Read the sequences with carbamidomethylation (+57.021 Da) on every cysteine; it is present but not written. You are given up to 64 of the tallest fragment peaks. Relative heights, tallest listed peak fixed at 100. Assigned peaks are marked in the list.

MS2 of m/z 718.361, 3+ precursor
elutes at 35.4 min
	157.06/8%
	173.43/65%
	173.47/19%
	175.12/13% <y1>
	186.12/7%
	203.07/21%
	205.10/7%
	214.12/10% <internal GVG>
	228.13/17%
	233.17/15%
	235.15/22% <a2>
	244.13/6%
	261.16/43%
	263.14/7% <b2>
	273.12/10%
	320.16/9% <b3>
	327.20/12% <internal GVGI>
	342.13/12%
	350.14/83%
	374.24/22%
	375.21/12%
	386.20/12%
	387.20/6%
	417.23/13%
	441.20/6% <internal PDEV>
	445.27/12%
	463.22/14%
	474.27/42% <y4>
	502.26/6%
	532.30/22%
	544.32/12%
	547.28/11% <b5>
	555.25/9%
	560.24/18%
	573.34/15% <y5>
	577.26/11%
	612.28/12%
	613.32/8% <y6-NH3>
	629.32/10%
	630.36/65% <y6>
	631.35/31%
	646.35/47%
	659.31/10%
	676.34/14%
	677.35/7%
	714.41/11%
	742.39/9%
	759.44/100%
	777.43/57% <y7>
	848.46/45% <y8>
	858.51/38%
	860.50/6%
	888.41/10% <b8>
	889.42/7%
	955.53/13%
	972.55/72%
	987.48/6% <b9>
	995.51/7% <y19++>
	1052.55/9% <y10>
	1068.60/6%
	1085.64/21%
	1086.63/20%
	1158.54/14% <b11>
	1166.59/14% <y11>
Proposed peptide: YVGLNPDEVNGFAFGVGIER (0.99)
PTMs: none | Molecular formula: C98H145N25O30 | Theoretical neutral mass: 2152.0589 Da | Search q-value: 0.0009 | Source protein: Phenylalanine--tRNA ligase alpha subunit (pheS, Q8RHB4) | Position in protein: 293-312 | Observed mass: 2152.061 Da | Residues whose order the peaks leave open: L4-N5, P6-E8, G17-E19

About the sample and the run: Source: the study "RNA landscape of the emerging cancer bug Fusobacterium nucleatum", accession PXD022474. Biological source: Fusobacterium nucleatum subsp. nucleatum ATCC 23726. The study maps the RNA landscape of Fusobacterium nucleatum and tests the regulatory sRNA FoxI by proteomics. Total protein or outer membrane fractions were analysed from bacteria carrying an empty vector, a FoxI overexpression plasmid, or a plasmid expressing the mutant FoxI-3C, with a gel region of interest analysed. Sample conditions: strain: ATCC 23726. Proteins were digested with trypsin. Instrument: Orbitrap Fusion (fragmentation by HCD).